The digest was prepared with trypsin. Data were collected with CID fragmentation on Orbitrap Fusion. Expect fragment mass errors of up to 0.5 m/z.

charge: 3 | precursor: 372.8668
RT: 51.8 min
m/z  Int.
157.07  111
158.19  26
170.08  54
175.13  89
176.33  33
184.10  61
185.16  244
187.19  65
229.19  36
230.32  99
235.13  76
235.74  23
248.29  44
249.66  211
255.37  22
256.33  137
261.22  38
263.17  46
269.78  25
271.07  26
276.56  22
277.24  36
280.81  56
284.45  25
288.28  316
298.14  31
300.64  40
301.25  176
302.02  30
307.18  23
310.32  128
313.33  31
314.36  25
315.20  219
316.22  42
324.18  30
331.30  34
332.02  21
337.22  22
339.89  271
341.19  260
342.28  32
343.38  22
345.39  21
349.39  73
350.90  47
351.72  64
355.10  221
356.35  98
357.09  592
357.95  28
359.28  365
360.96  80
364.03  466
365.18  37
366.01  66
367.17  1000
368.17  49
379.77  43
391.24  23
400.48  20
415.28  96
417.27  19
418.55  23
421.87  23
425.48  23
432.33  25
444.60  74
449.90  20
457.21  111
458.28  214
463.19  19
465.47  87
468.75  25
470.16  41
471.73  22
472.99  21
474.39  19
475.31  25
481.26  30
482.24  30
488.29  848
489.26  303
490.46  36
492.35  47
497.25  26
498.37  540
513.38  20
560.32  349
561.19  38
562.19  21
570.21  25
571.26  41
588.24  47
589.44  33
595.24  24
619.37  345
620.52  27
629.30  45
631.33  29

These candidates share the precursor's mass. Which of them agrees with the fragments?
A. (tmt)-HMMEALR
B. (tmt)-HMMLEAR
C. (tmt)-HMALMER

(A)
How many b and y ions does each candidate match? 15 for A, 11 for B and 8 for C.

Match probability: 99%
Marked peaks: 175.13 [y1] | 288.28 [y2] | 359.28 [y3] | 488.29 [y4] | 619.37 [y5] | 310.32 [y5^2+] | 498.37 [b2] | 249.66 [b2^2+] | 629.30 [b3] | 315.20 [b3^2+] | 415.28 [b5^2+] | 157.07 [y1-H2O] | 341.19 [y3-H2O] | 301.25 [y5-H2O^2+] | 489.26 [y4 iso1] | 620.52 [y5 iso1]